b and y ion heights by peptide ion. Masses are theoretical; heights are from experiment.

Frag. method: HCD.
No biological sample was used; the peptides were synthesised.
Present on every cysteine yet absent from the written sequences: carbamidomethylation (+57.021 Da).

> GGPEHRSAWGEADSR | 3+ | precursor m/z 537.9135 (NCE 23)
moz:212.103; h:0.6; assignment:b3 | moz:262.151; h:54.2; assignment:y2 | moz:317.656; h:1.1; assignment:b6^2+ | moz:341.146; h:3.0; assignment:b4 | moz:361.172; h:1.3; assignment:b7^2+ | moz:377.178; h:0.9; assignment:y3 |
moz:396.691; h:11.5; assignment:b8^2+ | moz:410.683; h:2.9; assignment:y7^2+ | moz:448.215; h:4.2; assignment:y4 | moz:478.204; h:2.1; assignment:b5 | moz:489.731; h:18.7; assignment:b9^2+ | moz:518.241; h:6.7; assignment:b10^2+ |
moz:567.768; h:6.4; assignment:y10^2+ | moz:577.258; h:3.3; assignment:y5 | moz:582.763; h:8.7; assignment:b11^2+ | moz:618.281; h:3.7; assignment:b12^2+ | moz:634.279; h:13.8; assignment:y6 | moz:636.297; h:15.3; assignment:y11^2+ |
moz:675.795; h:100.0; assignment:b13^2+ | moz:700.819; h:4.2; assignment:y12^2+ | moz:719.311; h:0.9; assignment:b14^2+ | moz:749.345; h:3.7; assignment:y13^2+ | moz:792.375; h:3.5; assignment:b8 | moz:820.358; h:6.5; assignment:y7 |
moz:978.428; h:0.9; assignment:y9 | moz:978.454; h:0.9; assignment:b9

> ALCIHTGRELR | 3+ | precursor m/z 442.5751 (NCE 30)
moz:175.119; h:5.5; assignment:y1 | moz:185.128; h:5.3; assignment:b2 | moz:288.203; h:12.1; assignment:y2 | moz:315.688; h:1.5; assignment:y5^2+ | moz:345.159; h:2.8; assignment:b3 | moz:366.212; h:6.1; assignment:y6^2+ |
moz:434.741; h:20.5; assignment:y7^2+ | moz:491.283; h:26.6; assignment:y8^2+ | moz:571.298; h:100.0; assignment:y9^2+ | moz:595.302; h:0.3; assignment:b5 | moz:627.840; h:9.5; assignment:y10^2+ | moz:731.416; h:1.4; assignment:y6 |
moz:868.475; h:0.5; assignment:y7

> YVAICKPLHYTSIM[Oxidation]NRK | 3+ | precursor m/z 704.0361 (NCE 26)
moz:147.113; h:14.4; assignment:y1 | moz:263.139; h:33.0; assignment:b2 | moz:334.176; h:20.7; assignment:b3 | moz:541.794; h:5.8; assignment:b9^2+ | moz:583.293; h:8.5; assignment:y9^2+ | moz:623.326; h:5.5; assignment:b10^2+ |
moz:688.361; h:8.4; assignment:y11^2+ | moz:752.409; h:17.9; assignment:y12^2+ | moz:832.424; h:40.6; assignment:y13^2+ | moz:832.439; h:40.6; assignment:b7 | moz:865.456; h:12.6; assignment:y7 | moz:888.966; h:28.2; assignment:y14^2+ |
moz:904.447; h:29.5; assignment:b15^2+ | moz:924.485; h:100.0; assignment:y15^2+ | moz:974.019; h:7.9; assignment:y16^2+ | moz:1028.519; h:8.1; assignment:y8 | moz:1165.578; h:7.2; assignment:y9

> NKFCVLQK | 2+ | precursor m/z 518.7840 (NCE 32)
moz:147.113; h:23.3; assignment:y1 | moz:243.145; h:17.5; assignment:b2 | moz:275.171; h:18.7; assignment:y2 | moz:275.626; h:0.4; assignment:b4^2+ | moz:325.160; h:0.3; assignment:b5^2+ | moz:381.702; h:0.9; assignment:b6^2+ |
moz:388.255; h:20.8; assignment:y3 | moz:390.214; h:15.4; assignment:b3 | moz:397.715; h:0.8; assignment:y6^2+ | moz:461.763; h:23.8; assignment:y7^2+ | moz:487.324; h:9.8; assignment:y4 | moz:550.244; h:5.6; assignment:b4 |
moz:647.354; h:40.4; assignment:y5 | moz:649.313; h:14.4; assignment:b5 | moz:762.397; h:10.3; assignment:b6 | moz:794.423; h:100.0; assignment:y6 | moz:890.455; h:3.8; assignment:b7 | moz:922.518; h:2.2; assignment:y7

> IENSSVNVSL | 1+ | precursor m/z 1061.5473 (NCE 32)
moz:219.134; h:17.0; assignment:y2 | moz:243.134; h:88.5; assignment:b2 | moz:318.202; h:8.7; assignment:y3 | moz:357.177; h:99.3; assignment:b3 | moz:432.245; h:9.4; assignment:y4 | moz:444.209; h:57.5; assignment:b4 |
moz:531.241; h:47.5; assignment:b5 | moz:531.314; h:5.2; assignment:y5 | moz:630.309; h:40.3; assignment:b6 | moz:744.352; h:71.3; assignment:b7 | moz:843.421; h:100.0; assignment:b8 | moz:930.453; h:7.1; assignment:b9

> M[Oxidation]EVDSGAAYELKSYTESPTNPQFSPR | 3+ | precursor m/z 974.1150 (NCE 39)
moz:175.119; h:55.3; assignment:y1 | moz:272.172; h:34.9; assignment:y2 | moz:359.204; h:27.3; assignment:y3 | moz:506.272; h:23.0; assignment:y4 | moz:634.331; h:10.4; assignment:y5 | moz:731.383; h:100.0; assignment:y6 |
moz:845.426; h:23.3; assignment:y7 | moz:946.474; h:11.5; assignment:y8 | moz:1043.527; h:84.6; assignment:y9 | moz:1130.559; h:54.9; assignment:y10 | moz:1259.601; h:17.4; assignment:y11 | moz:1360.649; h:29.8; assignment:y12 |
moz:1523.713; h:17.0; assignment:y13 | moz:1610.745; h:38.0; assignment:y14

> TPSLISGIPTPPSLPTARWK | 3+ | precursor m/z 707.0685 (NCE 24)
moz:147.113; h:3.2; assignment:y1 | moz:199.108; h:11.1; assignment:b2 | moz:286.140; h:5.0; assignment:b3 | moz:379.719; h:10.0; assignment:y6^2+ | moz:399.224; h:11.1; assignment:b4 | moz:436.261; h:1.9; assignment:y7^2+ |
moz:512.308; h:13.1; assignment:b5 | moz:528.303; h:2.6; assignment:y9^2+ | moz:576.830; h:100.0; assignment:y10^2+ | moz:599.340; h:6.3; assignment:b6 | moz:627.354; h:1.6; assignment:y11^2+ | moz:656.361; h:6.7; assignment:b7 |
moz:675.880; h:36.7; assignment:y12^2+ | moz:732.422; h:1.5; assignment:y13^2+ | moz:758.431; h:22.0; assignment:y6 | moz:760.933; h:15.4; assignment:y14^2+ | moz:769.445; h:28.9; assignment:b8 | moz:804.449; h:37.2; assignment:y15^2+ |
moz:860.991; h:22.4; assignment:y16^2+ | moz:917.533; h:3.6; assignment:y17^2+ | moz:958.547; h:2.8; assignment:y8 | moz:961.049; h:12.7; assignment:y18^2+ | moz:967.546; h:19.1; assignment:b10 | moz:1055.600; h:14.1; assignment:y9 |
moz:1152.652; h:10.6; assignment:y10 | moz:1350.753; h:3.5; assignment:y12

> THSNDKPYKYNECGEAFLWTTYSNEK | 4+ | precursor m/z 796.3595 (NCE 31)
moz:147.113; h:11.3; assignment:y1 | moz:239.114; h:45.3; assignment:b2 | moz:326.146; h:10.2; assignment:b3 | moz:390.198; h:12.8; assignment:y3 | moz:477.230; h:37.4; assignment:y4 | moz:514.738; h:7.9; assignment:y8^2+ |
moz:555.216; h:17.4; assignment:b5 | moz:571.280; h:5.8; assignment:y9^2+ | moz:608.593; h:7.8; assignment:b15^3+ | moz:617.796; h:7.7; assignment:b10^2+ | moz:632.272; h:19.0; assignment:b16^3+ | moz:640.294; h:41.3; assignment:y5 |
moz:681.295; h:8.2; assignment:b17^3+ | moz:683.311; h:18.0; assignment:b6 | moz:739.339; h:13.7; assignment:b12^2+ | moz:741.341; h:62.4; assignment:y6 | moz:842.389; h:100.0; assignment:y7 | moz:912.386; h:28.4; assignment:b15^2+ |
moz:947.905; h:53.9; assignment:b16^2+ | moz:1021.439; h:66.2; assignment:b17^2+ | moz:1028.468; h:66.0; assignment:y8 | moz:1077.981; h:39.3; assignment:b18^2+ | moz:1141.552; h:11.4; assignment:y9

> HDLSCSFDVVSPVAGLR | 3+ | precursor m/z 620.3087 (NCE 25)
moz:253.093; h:2.1; assignment:b2 | moz:306.695; h:34.9; assignment:y6^2+ | moz:345.224; h:5.6; assignment:y3 | moz:350.211; h:22.7; assignment:y7^2+ | moz:366.177; h:2.7; assignment:b3 | moz:399.745; h:3.2; assignment:y8^2+ |
moz:416.262; h:10.4; assignment:y4 | moz:453.209; h:6.3; assignment:b4 | moz:481.687; h:17.1; assignment:b8^2+ | moz:515.330; h:5.4; assignment:y5 | moz:531.221; h:22.2; assignment:b9^2+ | moz:580.756; h:9.3; assignment:b10^2+ |
moz:612.383; h:74.0; assignment:y6 | moz:613.240; h:8.6; assignment:b5 | moz:624.272; h:12.1; assignment:b11^2+ | moz:699.415; h:100.0; assignment:y7 | moz:700.272; h:17.4; assignment:b6 | moz:798.483; h:49.1; assignment:y8 |
moz:847.340; h:4.1; assignment:b7 | moz:897.552; h:7.1; assignment:y9 | moz:962.367; h:63.6; assignment:b8 | moz:1012.579; h:8.2; assignment:y10 | moz:1061.436; h:41.8; assignment:b9 | moz:1160.504; h:13.5; assignment:b10 |
moz:1247.536; h:4.8; assignment:b11

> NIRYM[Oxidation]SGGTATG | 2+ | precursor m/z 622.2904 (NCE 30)
moz:177.087; h:100.0; assignment:y2 | moz:228.134; h:10.4; assignment:b2 | moz:248.124; h:9.6; assignment:y3 | moz:384.235; h:18.5; assignment:b3 | moz:391.187; h:2.6; assignment:b6^2+ | moz:419.697; h:4.5; assignment:b7^2+ |
moz:448.208; h:5.6; assignment:b8^2+ | moz:498.732; h:35.1; assignment:b9^2+ | moz:534.251; h:11.6; assignment:b10^2+ | moz:547.299; h:6.2; assignment:b4 | moz:584.774; h:23.8; assignment:b11^2+ | moz:694.334; h:25.5; assignment:b5 |
moz:781.366; h:12.6; assignment:b6 | moz:838.388; h:16.4; assignment:b7 | moz:895.409; h:26.6; assignment:b8 | moz:996.457; h:48.0; assignment:b9 | moz:1016.447; h:8.2; assignment:y10 | moz:1067.494; h:72.7; assignment:b10